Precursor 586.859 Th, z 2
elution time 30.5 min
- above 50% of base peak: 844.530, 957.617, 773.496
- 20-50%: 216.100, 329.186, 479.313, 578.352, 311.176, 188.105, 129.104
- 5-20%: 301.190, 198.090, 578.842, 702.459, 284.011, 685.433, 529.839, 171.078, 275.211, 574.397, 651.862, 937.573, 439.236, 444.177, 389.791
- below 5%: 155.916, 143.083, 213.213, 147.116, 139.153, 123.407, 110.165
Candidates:
1) NTLAAQSVIKK | 99%
Bond coverage: 8 of 10
Protein's organism: Homo sapiens
Observed mass: 1171.703 Da
Labelled peaks:
  844.530 y(8)
  957.617 y(9)
  773.496 y(7)
  216.100 b(2)
  329.186 b(3)
  479.313 y(9)++
  578.352 p-NH3++
  311.176 b(3)-H2O
  188.105 a(2)
  129.104 y(1)-H2O
  301.190 a(3)
  198.090 b(2)-H2O
  702.459 y(6)
  685.433 y(6)-NH3
  529.839 y(10)++
  275.211 y(2)
  574.397 y(5)
  143.083 int. AA
  147.116 y(1)

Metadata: The sample comes from Homo sapiens. MS/MS fragmentation: HCD.